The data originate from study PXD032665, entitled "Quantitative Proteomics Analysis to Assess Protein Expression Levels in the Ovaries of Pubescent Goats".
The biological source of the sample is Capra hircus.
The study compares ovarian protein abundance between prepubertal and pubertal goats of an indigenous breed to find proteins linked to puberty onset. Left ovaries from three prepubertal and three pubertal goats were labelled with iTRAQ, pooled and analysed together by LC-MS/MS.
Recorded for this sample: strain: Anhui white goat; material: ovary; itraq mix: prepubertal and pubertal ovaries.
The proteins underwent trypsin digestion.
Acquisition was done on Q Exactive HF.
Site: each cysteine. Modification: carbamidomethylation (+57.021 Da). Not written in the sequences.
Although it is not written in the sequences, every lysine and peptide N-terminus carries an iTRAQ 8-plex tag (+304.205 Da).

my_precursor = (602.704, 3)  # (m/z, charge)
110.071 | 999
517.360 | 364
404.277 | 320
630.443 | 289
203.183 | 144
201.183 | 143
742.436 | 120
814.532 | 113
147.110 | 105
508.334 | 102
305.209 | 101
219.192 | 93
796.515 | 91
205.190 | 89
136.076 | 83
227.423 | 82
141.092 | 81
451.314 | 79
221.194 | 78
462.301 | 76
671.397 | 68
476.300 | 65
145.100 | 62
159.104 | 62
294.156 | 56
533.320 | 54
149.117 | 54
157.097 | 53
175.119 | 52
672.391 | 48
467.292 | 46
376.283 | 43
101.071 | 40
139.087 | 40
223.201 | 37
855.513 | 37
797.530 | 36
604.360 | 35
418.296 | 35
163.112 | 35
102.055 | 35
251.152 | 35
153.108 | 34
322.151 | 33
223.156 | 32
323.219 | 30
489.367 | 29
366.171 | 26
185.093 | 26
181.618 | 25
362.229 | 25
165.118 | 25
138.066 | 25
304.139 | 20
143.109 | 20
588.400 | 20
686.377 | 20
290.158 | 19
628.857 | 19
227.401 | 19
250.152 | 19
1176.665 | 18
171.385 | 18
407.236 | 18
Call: VIIPSHLAYGK, almost certain, 99%
Modified residues: only the fixed ones | Formula: C71[13C]14H140N20[15N]2O20 | Theoretical neutral mass: 1805.1025 Da | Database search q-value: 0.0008
Annotation: Imm-H = 110.071 | b2 = 517.360 | b1 = 404.277 | b3 = 630.443 | y4 = 742.436 | b5 = 814.532 | y2 = 508.334 | tag ion = 305.209 | b5-H2O = 796.515 | Imm-Y = 136.076 | y1 = 451.314 | y3 = 671.397 | b6++ = 476.300 | b6-H2O++ = 467.292 | a1 = 376.283 | y5 = 855.513 | a2 = 489.367 | y8 = 1176.665